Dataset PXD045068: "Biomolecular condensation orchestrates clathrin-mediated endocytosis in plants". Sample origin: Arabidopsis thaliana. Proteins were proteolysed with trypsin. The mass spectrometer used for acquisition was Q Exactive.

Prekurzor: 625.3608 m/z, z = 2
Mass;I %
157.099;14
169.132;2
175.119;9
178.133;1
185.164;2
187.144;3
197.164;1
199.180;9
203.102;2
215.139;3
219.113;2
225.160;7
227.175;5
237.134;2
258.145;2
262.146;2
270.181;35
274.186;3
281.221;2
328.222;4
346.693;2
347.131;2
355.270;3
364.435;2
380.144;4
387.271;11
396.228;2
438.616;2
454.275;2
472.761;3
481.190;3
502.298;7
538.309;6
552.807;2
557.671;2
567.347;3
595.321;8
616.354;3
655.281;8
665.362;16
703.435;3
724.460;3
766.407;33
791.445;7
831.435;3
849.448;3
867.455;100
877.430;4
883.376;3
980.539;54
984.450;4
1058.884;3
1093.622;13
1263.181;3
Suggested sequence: GVLLTTYDIVR [firm]
PTMs: none
Calculated mass: 1248.7078 Da
Explained intensity: 79%
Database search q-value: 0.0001
Protein: CHR24 (AXX17_At5g63540, A0A178UML0)
Taxon: Arabidopsis thaliana
Residues the ladder does not order: G1-V2
Matched peaks:
157.099 b(2)
175.119 y(1)
187.144 int. LT-CO
199.180 int. LL-CO
203.102 int. TT
215.139 int. LT
227.175 int. LL
270.181 b(3)
274.186 y(2)
328.222 int. LLT
380.144 int. TYD
387.271 y(3)
481.190 int. TTYD
502.298 y(4)
538.309 y(9)-H2O++
567.347 b(6)-H2O
616.354 precursor-H2O++
665.362 y(5)
766.407 y(6)
849.448 y(7)-H2O
867.455 y(7)
980.539 y(8)
1093.622 y(9)